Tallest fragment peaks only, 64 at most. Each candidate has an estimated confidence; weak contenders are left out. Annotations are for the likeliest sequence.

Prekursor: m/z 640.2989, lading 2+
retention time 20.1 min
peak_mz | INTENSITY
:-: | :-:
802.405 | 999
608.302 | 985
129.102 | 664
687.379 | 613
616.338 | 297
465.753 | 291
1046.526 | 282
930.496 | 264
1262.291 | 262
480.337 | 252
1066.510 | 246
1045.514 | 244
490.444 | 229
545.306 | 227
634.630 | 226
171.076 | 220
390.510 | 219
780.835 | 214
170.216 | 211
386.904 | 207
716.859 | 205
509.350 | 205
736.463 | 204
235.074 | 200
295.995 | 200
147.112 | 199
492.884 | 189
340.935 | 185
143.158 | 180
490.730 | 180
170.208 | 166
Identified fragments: 171.076 (b2-CH4SO); 235.074 (b2); 465.753 (y8(2+)); 545.306 (y4); 608.302 (precursor-CH4SO(2+)); 616.338 (y5); 687.379 (y6); 802.405 (y7); 930.496 (y8); 1045.514 (y9)
Ranked matches:
1) SM[+15.9949]DKDAAEQIR 0.99
Chemical formula: C50H86N16O21S | Monoisotopic mass: 1278.5874 Da | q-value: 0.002 | Species: Flavobacterium johnsoniae | Peptide ends: one end was not made by the enzyme | Residues the ladder does not order: S1-M2, E8-R11

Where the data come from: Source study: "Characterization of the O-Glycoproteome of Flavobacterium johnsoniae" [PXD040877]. Sampled organism(s): Flavobacterium johnsoniae UW101. The proteins were cleaved with trypsin. Mass spectrometer used: Orbitrap Fusion Lumos.